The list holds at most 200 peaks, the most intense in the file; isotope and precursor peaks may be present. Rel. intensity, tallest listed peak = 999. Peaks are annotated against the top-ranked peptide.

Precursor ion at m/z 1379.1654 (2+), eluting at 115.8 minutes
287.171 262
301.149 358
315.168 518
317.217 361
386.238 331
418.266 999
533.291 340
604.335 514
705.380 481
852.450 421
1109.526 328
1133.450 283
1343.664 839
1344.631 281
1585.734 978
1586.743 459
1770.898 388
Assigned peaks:
mz,ion
317.217,y3 +GIK
418.266,y4 +T
533.291,y5 +D
604.335,y6 +A
705.380,y7 +T
852.450,y8 +F
1109.526,y10 +EQ
1343.664,y12 +SF
1585.734,y14 +NQ
301.149,b4
315.168,int SGGI
1586.743,y14 isotope
Peptide: VSGGITGTEADALNQSFEQFTADTGIK
How sure: 90%
Alternatives: none
PTMs: none
Molecular formula: C118H185N31O45
Error: +0.8 ppm
Share of listed intensity explained: 81%
Neutral mass: 2756.316 Da
Order not fixed by the main ion series: V1-G4, I5-L13, N14-Q15, S16-F17, E18-Q19, G25-K27

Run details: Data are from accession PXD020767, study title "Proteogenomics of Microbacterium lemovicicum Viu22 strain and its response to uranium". Sample: Microbacterium sp. LEw-1055. Digestion of the proteins employed trypsin. The instrument was Q Exactive HF.